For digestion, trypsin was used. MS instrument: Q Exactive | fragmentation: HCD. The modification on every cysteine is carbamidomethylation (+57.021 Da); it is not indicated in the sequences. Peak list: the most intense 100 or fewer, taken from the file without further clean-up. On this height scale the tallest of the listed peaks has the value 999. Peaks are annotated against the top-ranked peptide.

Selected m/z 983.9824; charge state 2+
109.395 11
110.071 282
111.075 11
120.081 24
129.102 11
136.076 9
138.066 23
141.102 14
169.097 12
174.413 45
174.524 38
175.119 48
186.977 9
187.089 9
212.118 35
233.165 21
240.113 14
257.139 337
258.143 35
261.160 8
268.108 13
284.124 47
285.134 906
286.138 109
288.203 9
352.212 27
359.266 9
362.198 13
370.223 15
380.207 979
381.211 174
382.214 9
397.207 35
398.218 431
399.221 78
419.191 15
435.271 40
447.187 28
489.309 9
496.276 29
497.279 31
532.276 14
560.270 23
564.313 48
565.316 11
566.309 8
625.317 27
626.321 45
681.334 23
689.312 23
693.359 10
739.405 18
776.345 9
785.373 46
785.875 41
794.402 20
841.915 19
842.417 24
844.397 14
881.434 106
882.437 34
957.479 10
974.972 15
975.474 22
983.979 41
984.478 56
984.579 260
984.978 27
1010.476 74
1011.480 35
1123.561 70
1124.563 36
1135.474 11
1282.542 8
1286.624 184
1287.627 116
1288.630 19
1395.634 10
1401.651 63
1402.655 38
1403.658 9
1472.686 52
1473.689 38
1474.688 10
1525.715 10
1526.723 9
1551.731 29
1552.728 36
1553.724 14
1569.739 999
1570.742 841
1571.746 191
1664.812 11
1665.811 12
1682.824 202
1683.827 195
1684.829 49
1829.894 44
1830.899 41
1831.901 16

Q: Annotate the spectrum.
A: 175.119 y1, 288.203 y2, 435.271 y3, 564.313 y4, 693.359 y5, 794.402 y6, 881.434 y7, 1010.476 y8, 1123.561 y9, 1286.624 y10, 1401.651 y11, 1472.686 y12, 1569.739 y13, 785.373 y13^2, 1682.824 y14, 841.915 y14^2, 1829.894 y15, 285.134 b2, 398.218 b3, 566.309 b5, 681.334 b6, 844.397 b7, 957.479 b8, 1551.731 y13-H2O, 1664.812 y14-H2O, 1665.811 y14-NH3, 380.207 b3-H2O, 257.139 a2, 370.223 a3, 974.972 prec-H2O^2, 975.474 prec-NH3^2, 983.979 prec^2, 141.102 PA-CO internal, 169.097 PA internal, 233.165 FI-CO internal, 261.160 FI internal, 284.124 PAD internal, 397.207 IPAD internal, 447.187 PADY internal, 560.270 PADYL internal, 689.312 PADYLE internal, 110.071 imm(H), 120.081 imm(F), 136.076 imm(Y), 111.075 imm(H) iso1, 258.143 a2 iso1, 286.138 b2 iso1, 381.211 b3-H2O iso1, 382.214 b3-H2O iso2, 399.221 b3 iso1, 565.316 y4 iso1, 785.875 y13^2 iso1, 842.417 y14^2 iso1, 882.437 y7 iso1, 984.478 prec^2 iso1, 984.978 prec^2 iso2, 1011.480 y8 iso1, 1124.563 y9 iso1, 1287.627 y10 iso1, 1288.630 y10 iso2, 1402.655 y11 iso1, 1403.658 y11 iso2, 1473.689 y12 iso1, 1474.688 y12 iso2, 1552.728 y13-H2O iso1, 1553.724 y13-H2O iso2, 1570.742 y13 iso1, 1571.746 y13 iso2, 1683.827 y14 iso1, 1684.829 y14 iso2, 1830.899 y15 iso1, 1831.901 y15 iso2

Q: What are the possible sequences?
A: HFIPADYLESTEEFIR (high)

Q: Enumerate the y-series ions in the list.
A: y1, y2, y3, y4, y5, y6, y7, y8, y9, y10, y11, y12, y13, y14 and y15.